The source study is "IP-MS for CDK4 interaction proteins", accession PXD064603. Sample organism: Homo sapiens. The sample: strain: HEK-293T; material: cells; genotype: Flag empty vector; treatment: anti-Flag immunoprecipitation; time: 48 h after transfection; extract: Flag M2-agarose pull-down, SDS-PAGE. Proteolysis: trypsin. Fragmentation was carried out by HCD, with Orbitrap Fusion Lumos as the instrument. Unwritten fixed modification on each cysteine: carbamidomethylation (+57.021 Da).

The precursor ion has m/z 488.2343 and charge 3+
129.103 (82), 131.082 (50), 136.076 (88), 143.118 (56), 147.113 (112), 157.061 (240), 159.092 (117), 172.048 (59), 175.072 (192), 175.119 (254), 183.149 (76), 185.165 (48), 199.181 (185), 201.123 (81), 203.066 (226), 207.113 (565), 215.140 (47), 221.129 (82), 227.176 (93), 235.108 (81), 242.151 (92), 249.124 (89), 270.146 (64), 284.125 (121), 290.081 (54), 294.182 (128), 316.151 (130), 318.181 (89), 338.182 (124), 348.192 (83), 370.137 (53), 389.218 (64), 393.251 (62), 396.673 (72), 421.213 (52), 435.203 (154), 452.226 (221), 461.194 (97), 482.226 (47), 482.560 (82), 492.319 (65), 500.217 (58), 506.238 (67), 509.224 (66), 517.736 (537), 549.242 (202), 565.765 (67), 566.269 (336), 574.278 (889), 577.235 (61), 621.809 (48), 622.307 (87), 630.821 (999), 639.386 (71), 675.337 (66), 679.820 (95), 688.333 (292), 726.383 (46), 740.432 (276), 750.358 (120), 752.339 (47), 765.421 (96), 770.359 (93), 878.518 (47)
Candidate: SDLLLEGFNNYR and a sodium ion in place of a proton (+21.982 Da), position not fixed by the fragments (0.90)
Species: Homo sapiens
Ion assignments: 136.076 imm. Y, 175.072 a2+, 175.119 y1+, 199.181 int(LL-CO), 203.066 b2+, 227.176 int(LL), 316.151 b3+, 338.182 y2+, 435.203 y3-NH3+, 452.226 y3+, 461.194 y7++, 482.560 prec-NH3+++, 509.224 y8-NH3++, 517.736 y8++, 549.242 y4-NH3+, 565.765 y9-NH3++, 566.269 y4+, 574.278 y9++, 622.307 y10-NH3++, 630.821 y10++, 675.337 b6-H2O+, 679.820 y11-NH3++, 688.333 y11++, 750.358 b7+, 770.359 y6+